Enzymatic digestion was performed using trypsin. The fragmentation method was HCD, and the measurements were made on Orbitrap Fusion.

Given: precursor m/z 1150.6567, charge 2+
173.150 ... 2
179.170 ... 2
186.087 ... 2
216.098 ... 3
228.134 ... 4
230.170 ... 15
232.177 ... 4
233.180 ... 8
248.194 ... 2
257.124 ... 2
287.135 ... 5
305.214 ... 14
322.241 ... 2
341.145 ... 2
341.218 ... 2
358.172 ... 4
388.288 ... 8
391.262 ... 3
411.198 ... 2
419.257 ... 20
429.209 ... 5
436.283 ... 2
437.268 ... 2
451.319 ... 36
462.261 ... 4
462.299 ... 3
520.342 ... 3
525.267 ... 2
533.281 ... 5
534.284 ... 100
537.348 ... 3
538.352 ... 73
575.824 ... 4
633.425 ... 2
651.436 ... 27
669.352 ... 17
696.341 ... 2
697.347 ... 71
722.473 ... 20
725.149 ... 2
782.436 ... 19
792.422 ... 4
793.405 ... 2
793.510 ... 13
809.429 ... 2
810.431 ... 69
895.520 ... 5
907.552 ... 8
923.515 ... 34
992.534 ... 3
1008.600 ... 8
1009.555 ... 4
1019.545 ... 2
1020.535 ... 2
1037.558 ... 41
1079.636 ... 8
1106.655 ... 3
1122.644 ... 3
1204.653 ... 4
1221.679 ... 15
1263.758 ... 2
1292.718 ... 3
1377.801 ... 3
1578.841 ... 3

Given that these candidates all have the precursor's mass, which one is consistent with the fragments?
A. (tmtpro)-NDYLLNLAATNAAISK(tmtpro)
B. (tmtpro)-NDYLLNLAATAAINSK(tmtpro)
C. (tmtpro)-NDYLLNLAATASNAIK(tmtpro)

Pick A, (tmtpro)-NDYLLNLAATNAAISK(tmtpro).

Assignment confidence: 99%
Fragment matches: 534.284 b2; 538.352 y2; 697.347 b3; 810.431 b4; 1037.558 b6; 451.319 y1; 923.515 b5; 651.436 y3; 419.257 b1; 722.473 y4; 782.436 a4; 669.352 a3; 1221.679 b8; 305.214 cleaved tag; 793.510 y5; 1079.636 y8; 1008.600 y7; 907.552 y6; 287.135 internal ATN; 895.520 a5; 1204.653 b8-NH3; 358.172 internal AATN; 228.134 internal LN; 792.422 b4-H2O; 1292.718 b9; 391.262 a1; 520.342 y2-H2O; 1377.801 y11; 1578.841 b12; 216.098 internal TN; 257.124 internal NAA; 1020.535 b6-NH3; 1019.545 b6-H2O; 1263.758 y10; 341.218 internal LLN; 633.425 y3-H2O; 793.405 b4-NH3; 186.087 internal NA